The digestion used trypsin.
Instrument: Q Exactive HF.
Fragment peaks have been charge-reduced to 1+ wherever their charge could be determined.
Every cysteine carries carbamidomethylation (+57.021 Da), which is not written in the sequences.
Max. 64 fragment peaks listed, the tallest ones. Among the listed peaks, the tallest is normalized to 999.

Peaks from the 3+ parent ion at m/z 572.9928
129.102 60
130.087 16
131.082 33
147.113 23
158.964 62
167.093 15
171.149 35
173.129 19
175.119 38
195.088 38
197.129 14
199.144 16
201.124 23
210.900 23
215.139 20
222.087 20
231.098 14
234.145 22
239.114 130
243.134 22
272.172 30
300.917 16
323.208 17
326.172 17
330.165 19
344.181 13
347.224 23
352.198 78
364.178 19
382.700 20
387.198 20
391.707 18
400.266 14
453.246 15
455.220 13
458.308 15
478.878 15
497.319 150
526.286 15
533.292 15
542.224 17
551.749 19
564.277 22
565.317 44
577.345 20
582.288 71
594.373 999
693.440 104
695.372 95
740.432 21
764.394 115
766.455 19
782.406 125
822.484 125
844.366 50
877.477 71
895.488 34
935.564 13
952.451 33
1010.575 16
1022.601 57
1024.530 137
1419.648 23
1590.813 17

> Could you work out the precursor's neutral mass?
1715.957 Da, i.e. (m/z − 1.00728) × 3.

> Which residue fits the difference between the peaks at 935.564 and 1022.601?
The separation is 87.037, consistent with serine (S) at residue mass 87.032.

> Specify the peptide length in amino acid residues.
15 residues long.

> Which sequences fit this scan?
THITEISIEVPPKPR
ID confidence: secure

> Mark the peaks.
175.119: y1; 272.172: y2; 400.266: y3; 497.319: y4; 594.373: y5; 693.440: y6; 347.224: y6++; 822.484: y7; 935.564: y8; 1022.601: y9; 239.114: b2; 352.198: b3; 453.246: b4; 582.288: b5; 695.372: b6; 782.406: b7; 391.707: b7++; 895.488: b8; 1024.530: b9; 577.345: y5-NH3; 564.277: b5-H2O; 764.394: b7-H2O; 382.700: b7-H2O++; 877.477: b8-H2O; 173.129: internal-IS-CO; 197.129: internal-VP; 201.124: internal-IS; 215.139: internal-IT; 231.098: internal-TE; 243.134: internal-EI; 323.208: internal-PPK; 326.172: internal-EVP; 330.165: internal-EIS; 344.181: internal-ITE

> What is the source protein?
Blue (type 1) copper domain-containing protein (NVIE_025630, A0A060HMW5), residues 39 to 53.